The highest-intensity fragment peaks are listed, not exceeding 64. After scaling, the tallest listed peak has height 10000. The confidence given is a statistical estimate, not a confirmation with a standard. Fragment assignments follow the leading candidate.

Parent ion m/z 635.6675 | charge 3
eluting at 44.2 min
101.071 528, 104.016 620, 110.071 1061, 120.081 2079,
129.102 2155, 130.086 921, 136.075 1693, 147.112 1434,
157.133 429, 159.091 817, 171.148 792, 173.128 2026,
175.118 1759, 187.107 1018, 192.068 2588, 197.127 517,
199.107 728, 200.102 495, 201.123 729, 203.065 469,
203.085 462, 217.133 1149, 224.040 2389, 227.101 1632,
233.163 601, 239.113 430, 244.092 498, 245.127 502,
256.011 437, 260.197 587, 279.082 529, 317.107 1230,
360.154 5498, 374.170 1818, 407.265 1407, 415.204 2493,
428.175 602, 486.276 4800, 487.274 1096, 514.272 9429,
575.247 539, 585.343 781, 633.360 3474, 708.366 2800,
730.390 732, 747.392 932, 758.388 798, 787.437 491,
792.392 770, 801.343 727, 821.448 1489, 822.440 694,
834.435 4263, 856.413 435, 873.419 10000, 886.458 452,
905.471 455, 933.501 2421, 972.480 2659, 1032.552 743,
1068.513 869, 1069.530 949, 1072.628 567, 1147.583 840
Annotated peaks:
ion	m/z
F immonium	120.081
y1-H2O	129.102
y1-NH3	130.086
y1	147.112
int VS	187.107
int VP	197.127
int PE-CO	199.107
int PF-CO	217.133
int PE	227.101
int PF	245.127
y2	260.197
int PFD	360.154
int PEF	374.170
y3	407.265
b4	415.204
int SNPE	428.175
a5	486.276
b5	514.272
y5	633.360
y6	747.392
b7	758.388
y7	834.435
b8	873.419
y8	933.501
b9	972.480
y10	1147.583
Rank 1: RGSNVPFDVVSNPEFLK (confidence 99%)
Mods: none; Formula: C86H133N23O26; Mass error: +0.8 ppm; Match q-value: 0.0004; Precursor neutral mass: 1903.981 Da; Residues whose order the peaks leave open: R1-N4, P6-F7, P13-E14

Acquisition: For digestion, trypsin was used. Data acquired on Q Exactive HF.